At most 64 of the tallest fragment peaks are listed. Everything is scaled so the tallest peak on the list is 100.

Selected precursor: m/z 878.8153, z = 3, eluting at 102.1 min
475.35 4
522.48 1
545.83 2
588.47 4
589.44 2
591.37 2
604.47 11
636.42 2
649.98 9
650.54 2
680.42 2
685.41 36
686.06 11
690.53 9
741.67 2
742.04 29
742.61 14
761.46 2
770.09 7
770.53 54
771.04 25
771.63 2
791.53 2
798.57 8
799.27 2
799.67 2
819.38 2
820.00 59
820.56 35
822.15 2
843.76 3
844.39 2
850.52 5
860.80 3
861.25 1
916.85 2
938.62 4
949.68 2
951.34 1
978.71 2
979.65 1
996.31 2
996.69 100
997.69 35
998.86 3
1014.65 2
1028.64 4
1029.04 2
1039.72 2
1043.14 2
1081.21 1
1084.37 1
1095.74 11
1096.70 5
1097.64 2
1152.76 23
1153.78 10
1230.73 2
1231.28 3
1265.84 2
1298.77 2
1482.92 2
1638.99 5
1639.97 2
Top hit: [+304.2071]-GQTVTFTC[+57.0215]VAIGVPTPIINWR (99%)
Elemental formula: C114[13C]7H193N29[15N]2O32S
Calculated monoisotopic mass: 2633.4324 Da
Matched intensity: 71%
Bond coverage: 12 of 20
Species: Homo sapiens
Measured neutral mass: 2633.424 Da
Identified fragments: 475.35 (y3), 588.47 (y4), 589.44 (y4 iso1), 649.98 (b9++), 685.41 (b10++), 690.53 (b4), 742.04 (b11++), 770.53 (b12++), 791.53 (b5), 798.57 (y6), 820.00 (b13++), 938.62 (b6), 978.71 (y8-H2O), 979.65 (y8-H2O iso1), 996.69 (y8), 997.69 (y8 iso1), 1039.72 (b7), 1095.74 (y9), 1096.70 (y9 iso1), 1152.76 (y10), 1153.78 (y10 iso1), 1265.84 (y11), 1298.77 (b9), 1482.92 (b11), 1638.99 (b13), 1639.97 (b13 iso1)

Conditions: The biological source of the sample is Homo sapiens. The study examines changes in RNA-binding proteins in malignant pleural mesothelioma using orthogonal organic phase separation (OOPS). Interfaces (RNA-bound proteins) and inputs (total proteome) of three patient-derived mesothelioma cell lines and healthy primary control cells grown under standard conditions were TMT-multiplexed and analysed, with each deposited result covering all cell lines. Conditions of this sample: material: cultured cells; extract: OOPS interface (RNA-bound proteins); mixed conditions: mesothelioma patient-derived cell lines 7T, 8T, 13T and healthy primary control cells. Peptides were produced with trypsin as the protease. Spectra were recorded on Orbitrap Fusion Lumos using CID fragmentation. The fragment scans are low resolution (about ±0.5 m/z).